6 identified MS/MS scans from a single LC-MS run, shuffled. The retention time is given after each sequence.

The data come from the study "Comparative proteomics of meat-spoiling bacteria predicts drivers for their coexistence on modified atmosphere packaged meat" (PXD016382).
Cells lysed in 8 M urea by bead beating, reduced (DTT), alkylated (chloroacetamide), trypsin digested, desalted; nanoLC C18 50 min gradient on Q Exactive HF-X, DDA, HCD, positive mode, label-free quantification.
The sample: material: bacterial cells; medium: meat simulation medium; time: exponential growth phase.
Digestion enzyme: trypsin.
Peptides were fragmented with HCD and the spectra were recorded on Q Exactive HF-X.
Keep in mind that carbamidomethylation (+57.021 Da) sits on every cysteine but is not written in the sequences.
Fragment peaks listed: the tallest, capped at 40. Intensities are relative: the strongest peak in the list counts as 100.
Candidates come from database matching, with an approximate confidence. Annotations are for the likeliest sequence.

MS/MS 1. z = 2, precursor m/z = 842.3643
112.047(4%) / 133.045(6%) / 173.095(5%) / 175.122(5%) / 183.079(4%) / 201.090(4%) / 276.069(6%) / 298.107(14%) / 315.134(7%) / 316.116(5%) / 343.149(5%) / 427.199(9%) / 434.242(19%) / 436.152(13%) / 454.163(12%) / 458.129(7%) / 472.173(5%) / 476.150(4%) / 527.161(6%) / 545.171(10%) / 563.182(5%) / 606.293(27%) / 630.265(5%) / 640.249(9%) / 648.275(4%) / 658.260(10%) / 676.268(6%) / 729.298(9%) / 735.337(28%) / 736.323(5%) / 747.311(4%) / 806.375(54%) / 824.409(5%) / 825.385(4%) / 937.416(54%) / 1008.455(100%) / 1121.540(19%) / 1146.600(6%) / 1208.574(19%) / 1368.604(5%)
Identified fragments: 133.05 imm C(cam), 173.10 a2, 175.12 y1, 183.08 b2-18, 201.09 b2, 276.07 DC internal, 298.11 b3-18, 316.12 b3, 434.24 y4, 476.15 b4, 545.17 b5-18, 563.18 b5, 606.29 y6, 648.28 a6, 658.26 b6-18, 676.27 b6, 729.30 b7-18, 735.34 y7, 747.31 b7, 806.38 y8, 937.42 y9, 1008.46 y10, 1121.54 y11, 1208.57 y12, 1368.60 y13
Rank 1: EADCSIAMAEGDSATR
P(correct): 0.99
Eluted at 36.9 min

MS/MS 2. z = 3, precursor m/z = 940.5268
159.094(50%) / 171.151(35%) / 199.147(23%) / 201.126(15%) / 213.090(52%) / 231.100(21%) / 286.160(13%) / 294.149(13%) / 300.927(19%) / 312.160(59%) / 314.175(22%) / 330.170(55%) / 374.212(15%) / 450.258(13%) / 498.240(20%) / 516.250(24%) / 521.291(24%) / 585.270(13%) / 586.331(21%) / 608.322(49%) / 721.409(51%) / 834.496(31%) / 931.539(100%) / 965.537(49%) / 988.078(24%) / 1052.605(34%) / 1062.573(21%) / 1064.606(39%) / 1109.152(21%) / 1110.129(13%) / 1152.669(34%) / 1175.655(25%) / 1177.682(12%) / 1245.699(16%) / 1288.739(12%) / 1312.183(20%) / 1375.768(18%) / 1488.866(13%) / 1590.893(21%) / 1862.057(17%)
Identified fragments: 159.09 imm W, 201.13 TV internal, 213.09 b2-18, 231.10 b2, 286.16 VW internal, 312.16 b3-18, 330.17 b3, 374.21 IPY internal, 498.24 b4-18, 516.25 b4, 585.27 b5-18, 586.33 y6, 931.54 y17^2+, 988.08 y18^2+, 1052.61 y19^2+, 1062.57 y10, 1109.15 y20^2+, 1152.67 y21^2+, 1175.66 y11, 1245.70 y22^2+, 1288.74 y12, 1375.77 y13, 1488.87 y14, 1862.06 y17
Rank 1: ETVWSIEIPYLLSILSFNKPEGGVK
P(correct): 0.99
Eluted at 69.3 min

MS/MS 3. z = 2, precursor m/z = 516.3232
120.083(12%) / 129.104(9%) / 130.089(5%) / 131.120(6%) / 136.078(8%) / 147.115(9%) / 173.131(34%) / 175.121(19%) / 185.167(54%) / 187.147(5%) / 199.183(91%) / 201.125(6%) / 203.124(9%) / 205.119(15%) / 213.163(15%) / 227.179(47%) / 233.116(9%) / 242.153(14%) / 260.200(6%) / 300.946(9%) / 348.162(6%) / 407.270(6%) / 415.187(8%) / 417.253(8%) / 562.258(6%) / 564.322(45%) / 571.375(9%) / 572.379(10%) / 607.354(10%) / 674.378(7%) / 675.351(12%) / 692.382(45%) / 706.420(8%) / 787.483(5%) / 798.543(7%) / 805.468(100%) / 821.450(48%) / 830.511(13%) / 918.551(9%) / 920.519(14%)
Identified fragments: 120.08 imm F, 175.12 y1, 199.18 a2, 227.18 b2, 242.15 IQ internal, 417.25 y3, 564.32 y4, 675.35 y5-17, 692.38 y5, 805.47 y6, 918.55 y7
Rank 1: LIIQFIER
P(correct): 0.99
Likely also present: IVDVAEFLK, charge 2, m/z 517.31; its peaks: 147.12 y1, 213.16 b2, 260.20 y2, 407.27 y3, 607.35 y5, 706.42 y6, 821.45 y7, 920.52 y8
Eluted at 55.6 min

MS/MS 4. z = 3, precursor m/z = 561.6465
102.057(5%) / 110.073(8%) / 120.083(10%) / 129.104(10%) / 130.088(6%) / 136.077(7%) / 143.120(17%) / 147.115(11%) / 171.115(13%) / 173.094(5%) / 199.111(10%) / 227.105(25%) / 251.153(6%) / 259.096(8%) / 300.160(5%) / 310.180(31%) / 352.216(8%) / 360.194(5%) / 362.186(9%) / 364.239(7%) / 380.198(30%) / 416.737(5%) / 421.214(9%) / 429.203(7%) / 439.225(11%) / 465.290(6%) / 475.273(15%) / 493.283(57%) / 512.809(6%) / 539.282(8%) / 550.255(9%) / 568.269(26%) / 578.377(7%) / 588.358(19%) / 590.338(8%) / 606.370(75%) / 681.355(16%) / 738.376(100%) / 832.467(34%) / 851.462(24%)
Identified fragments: 102.06 a1, 110.07 imm H, 129.10 y1-18, 130.09 y1-17, 136.08 imm Y, 143.12 IG-28 internal, 147.12 y1, 171.12 IG internal, 199.11 PE-28 internal, 227.11 PE internal, 251.15 LH internal, 259.10 EE internal, 300.16 EIG internal, 310.18 y2, 352.22 b6^2+, 362.19 b3-18, 364.24 LHL internal, 380.20 b3, 416.74 b7^2+, 421.21 y3-18, 429.20 GLEE internal, 439.23 y3, 465.29 a4, 475.27 b4-18, 493.28 b4, 539.28 y9^2+, 550.26 y4-18, 568.27 y4, 578.38 a5, 588.36 b5-18, 606.37 b5, 681.36 y5, 738.38 y6, 832.47 b7, 851.46 y7
Rank 1: ELHLIPEIGLEEYK
P(correct): 0.99
Eluted at 56.2 min

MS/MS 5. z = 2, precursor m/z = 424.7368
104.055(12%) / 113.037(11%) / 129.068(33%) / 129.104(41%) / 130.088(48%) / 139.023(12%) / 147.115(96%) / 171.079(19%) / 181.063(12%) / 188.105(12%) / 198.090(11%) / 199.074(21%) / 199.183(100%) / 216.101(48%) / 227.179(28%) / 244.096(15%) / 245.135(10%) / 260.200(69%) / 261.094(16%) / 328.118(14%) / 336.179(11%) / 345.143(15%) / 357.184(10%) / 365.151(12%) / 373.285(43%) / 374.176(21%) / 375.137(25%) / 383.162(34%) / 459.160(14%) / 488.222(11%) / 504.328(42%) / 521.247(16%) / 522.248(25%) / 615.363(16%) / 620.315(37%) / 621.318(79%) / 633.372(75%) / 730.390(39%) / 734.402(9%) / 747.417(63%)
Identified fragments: 104.06 imm M, 129.10 y1-18, 130.09 y1-17, 147.12 y1, 188.11 a2, 198.09 b2-18, 199.07 b2-17, 199.18 LL-28 internal, 216.10 b2, 227.18 LL internal, 244.10 NE internal, 245.14 ML internal, 260.20 y2, 261.09 EM internal, 328.12 b3-17, 345.14 b3, 373.29 y3, 374.18 EML internal, 375.14 NEM internal, 459.16 b4-17, 488.22 NEML internal, 504.33 y4, 615.36 y5-18, 633.37 y5, 730.39 y6-17, 747.42 y6
Rank 1: TNEMLLK
P(correct): 0.99
Eluted at 38.0 min

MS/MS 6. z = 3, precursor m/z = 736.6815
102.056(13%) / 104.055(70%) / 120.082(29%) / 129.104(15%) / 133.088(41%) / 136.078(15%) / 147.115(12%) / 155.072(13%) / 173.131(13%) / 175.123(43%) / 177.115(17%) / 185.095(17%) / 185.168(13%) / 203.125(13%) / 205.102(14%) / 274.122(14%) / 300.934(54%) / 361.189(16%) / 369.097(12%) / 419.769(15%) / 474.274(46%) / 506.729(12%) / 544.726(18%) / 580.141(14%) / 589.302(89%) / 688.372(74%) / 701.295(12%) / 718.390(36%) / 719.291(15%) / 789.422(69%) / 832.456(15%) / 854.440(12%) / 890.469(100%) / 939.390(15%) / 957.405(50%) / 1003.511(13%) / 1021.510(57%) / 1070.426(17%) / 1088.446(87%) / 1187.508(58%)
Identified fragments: 102.06 a1, 104.06 imm M, 120.08 imm F, 175.12 y1, 361.19 y3, 474.27 y4, 544.73 b9^2+, 589.30 y5, 688.37 y6, 701.30 b12-18^2+, 789.42 y7, 890.47 y8, 939.39 b8-18, 957.41 b8, 1003.51 y9-18, 1021.51 y9, 1070.43 b9-18, 1088.45 b9, 1187.51 b10
Rank 1: EDGFHELEMVMTTVDLADR
P(correct): 0.99
Eluted at 65.3 min